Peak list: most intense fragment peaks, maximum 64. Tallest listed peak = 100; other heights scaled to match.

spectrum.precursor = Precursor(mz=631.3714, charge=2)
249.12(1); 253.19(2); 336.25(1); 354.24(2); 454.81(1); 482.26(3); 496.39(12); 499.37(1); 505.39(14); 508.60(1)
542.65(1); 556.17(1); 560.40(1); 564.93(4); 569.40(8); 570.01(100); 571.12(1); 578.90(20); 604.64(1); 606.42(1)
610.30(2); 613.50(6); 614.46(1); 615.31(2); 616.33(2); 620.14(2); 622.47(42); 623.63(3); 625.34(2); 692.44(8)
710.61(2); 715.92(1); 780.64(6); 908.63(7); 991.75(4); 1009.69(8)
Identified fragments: 253.19 y2 +FS | 354.24 y3 +T | 482.26 y4 +Q | 692.44 y6 +PI | 780.64 b5 | 908.63 b6 +Q | 1009.69 b7 +T | 991.75 b7-H2O | 622.47 parent-H2O++
Putative IDs:
  [TMT6plex]-INLPIQTFS	very high, 99%
Mods: a TMT 6/10/11-plex tag on the N-terminus
Calculated mass: 1260.7281 Da
Intensity explained: 30%
Bond coverage: 4 of 8
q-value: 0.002
Order taken from the database: I1-L3, P4-I5, F8-S9

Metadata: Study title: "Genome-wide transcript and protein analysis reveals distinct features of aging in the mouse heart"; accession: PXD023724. Sample species: Mus musculus. Cross-sectional aging study of hearts from genetically diverse Diversity Outbred mice at 6, 12 and 18 months of age, combining transcriptome and TMT proteome data to find age-related changes and genetic loci modulating them. Ten mice of mixed age and sex were labelled per TMT 10-plex batch, and each batch was fractionated. Digestion enzyme: trypsin. Peptides were fragmented with CID and the spectra were recorded on Orbitrap Fusion. MS2 resolution: low (0.5 m/z tolerance).